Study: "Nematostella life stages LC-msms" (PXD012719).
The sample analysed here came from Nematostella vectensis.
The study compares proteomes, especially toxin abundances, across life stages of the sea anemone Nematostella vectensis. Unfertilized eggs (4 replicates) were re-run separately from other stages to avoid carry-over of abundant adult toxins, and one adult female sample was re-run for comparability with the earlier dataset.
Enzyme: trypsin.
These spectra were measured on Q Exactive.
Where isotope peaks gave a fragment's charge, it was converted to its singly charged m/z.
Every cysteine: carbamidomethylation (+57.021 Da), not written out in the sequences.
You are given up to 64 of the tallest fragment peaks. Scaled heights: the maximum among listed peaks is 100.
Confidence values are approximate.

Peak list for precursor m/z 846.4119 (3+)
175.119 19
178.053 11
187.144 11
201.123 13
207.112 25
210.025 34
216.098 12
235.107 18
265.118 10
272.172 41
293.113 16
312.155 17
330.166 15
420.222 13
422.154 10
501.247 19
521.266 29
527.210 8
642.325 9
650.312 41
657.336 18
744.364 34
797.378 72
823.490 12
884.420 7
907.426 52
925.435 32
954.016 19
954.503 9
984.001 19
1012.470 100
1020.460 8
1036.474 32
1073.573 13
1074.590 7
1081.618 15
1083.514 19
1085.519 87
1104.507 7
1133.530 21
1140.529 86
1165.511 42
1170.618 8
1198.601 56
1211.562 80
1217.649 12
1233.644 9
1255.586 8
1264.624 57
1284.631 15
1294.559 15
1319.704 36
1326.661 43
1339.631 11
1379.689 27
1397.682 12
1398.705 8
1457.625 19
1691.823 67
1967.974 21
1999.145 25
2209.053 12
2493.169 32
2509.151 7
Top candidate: LSELDNRADALQAGASQFETSASR
Estimated confidence: 0.99
Formula: C104H169N33O41
Calculated monoisotopic mass: 2536.2154 Da
Precursor mass error: -0.6 ppm
Explained intensity: 50%
Cleavages seen: 14 of 23
Source protein: V-SNARE coiled-coil homology domain-containing protein (NEMVEDRAFT_v1g57994, A7S1M0)
Precursor neutral mass: 2536.214 Da
Residues whose order the peaks leave open: L1-S2, L4-A10, S21-S23
Interpreted peaks:
y1: 175.119
b2: 201.123
SQ internal: 216.098
b3-H2O: 312.155
b3: 330.166
y4: 420.222
y5: 521.266
y6: 650.312
y7: 797.378
y8-H2O: 907.426
y8: 925.435
y9: 1012.470
y10: 1083.514
b10: 1085.519
y11: 1140.529
a11: 1170.618
b11: 1198.601
y12: 1211.562
b12: 1326.661
y13: 1339.631
b13-H2O: 1379.689